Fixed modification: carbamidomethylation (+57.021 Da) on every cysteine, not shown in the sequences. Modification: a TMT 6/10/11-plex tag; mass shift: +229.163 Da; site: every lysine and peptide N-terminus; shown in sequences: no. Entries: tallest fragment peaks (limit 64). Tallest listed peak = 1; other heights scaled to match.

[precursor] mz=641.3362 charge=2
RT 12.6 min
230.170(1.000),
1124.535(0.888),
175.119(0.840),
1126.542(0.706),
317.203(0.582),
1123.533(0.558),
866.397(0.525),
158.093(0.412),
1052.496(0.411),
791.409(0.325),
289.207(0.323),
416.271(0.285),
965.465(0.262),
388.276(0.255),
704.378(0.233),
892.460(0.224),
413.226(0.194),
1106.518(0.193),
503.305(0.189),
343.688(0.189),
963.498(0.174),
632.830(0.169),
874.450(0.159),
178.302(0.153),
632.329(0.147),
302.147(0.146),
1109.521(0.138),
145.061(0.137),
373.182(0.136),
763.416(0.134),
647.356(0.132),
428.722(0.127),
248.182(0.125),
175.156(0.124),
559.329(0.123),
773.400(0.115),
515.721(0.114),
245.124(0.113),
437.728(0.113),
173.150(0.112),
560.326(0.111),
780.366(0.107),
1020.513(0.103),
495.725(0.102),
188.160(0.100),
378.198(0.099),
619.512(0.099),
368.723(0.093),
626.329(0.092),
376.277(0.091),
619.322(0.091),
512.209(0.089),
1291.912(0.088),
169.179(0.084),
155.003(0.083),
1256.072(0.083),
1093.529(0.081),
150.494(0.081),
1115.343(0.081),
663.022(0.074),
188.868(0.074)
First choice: SVSGSGSTAGSR
Certainty: 99%
Molecular formula: C47[13C]4H89N16[15N]O21 | Theoretical neutral mass: 1280.6523 Da | Precursor error: +4.3 ppm | Intensity explained: 55% | Bond coverage: 11 of 11 | From protein: Plectin (Plec, Q9QXS1) | Organism: Mus musculus
Identified fragments:
- y1 +R, 175.119
- y10, 866.397
- y11 +V, 965.465
- b1 +S, 317.203
- b2 +V, 416.271
- b3 +S, 503.305
- b4 +G, 560.326
- b5 +S, 647.356
- b6 +G, 704.378
- b7 +S, 791.409
- b8 +T, 892.460
- b9 +A, 963.498
- b10 +G, 1020.513
- y1-NH3, 158.093
- y2-NH3, 245.124
- y3-NH3, 302.147
- y4-NH3, 373.182
- b7-H2O, 773.400
- b8-H2O, 874.450
- a1, 289.207
- a2, 388.276
- a7, 763.416
- p-H2O^2, 632.329
- internal SG, 145.061
- intact tag, 230.170
- p-H2O^2 iso1, 632.830

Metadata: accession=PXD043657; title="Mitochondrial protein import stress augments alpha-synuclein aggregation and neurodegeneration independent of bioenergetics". Sample source (organism): Mus musculus. Sample details: material: spinal cord, Triton X-100 insoluble fraction; extract: 0.5% Triton X-100 insoluble fraction. Protease for the digest: trypsin. Mass spectrometer: Orbitrap Fusion Lumos.